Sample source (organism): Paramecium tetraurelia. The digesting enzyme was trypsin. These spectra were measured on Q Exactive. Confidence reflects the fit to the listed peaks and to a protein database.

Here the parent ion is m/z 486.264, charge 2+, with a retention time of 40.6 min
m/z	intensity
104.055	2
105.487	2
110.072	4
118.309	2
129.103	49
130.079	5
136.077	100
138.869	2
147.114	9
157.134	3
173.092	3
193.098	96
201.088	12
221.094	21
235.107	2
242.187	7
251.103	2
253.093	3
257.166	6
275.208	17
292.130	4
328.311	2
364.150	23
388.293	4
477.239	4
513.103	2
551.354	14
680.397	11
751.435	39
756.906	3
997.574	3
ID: GYAEYLKK [very strong]
Modifications: none; Monoisotopic mass: 970.5124 Da; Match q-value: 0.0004; Neutral mass: 970.513 Da; Order not shown by the fragments: G1-Y2
Matched peaks:
- 129.103: y1-H2O+
- 136.077: immonium Y
- 147.114: y1+
- 173.092: int(AE-CO)
- 193.098: a2+
- 201.088: int(AE)
- 221.094: b2+
- 235.107: int(YA)
- 242.187: int(LK)
- 275.208: y2+
- 292.130: b3+
- 364.150: int(YAE)
- 388.293: y3+
- 551.354: y4+
- 680.397: y5+
- 751.435: y6+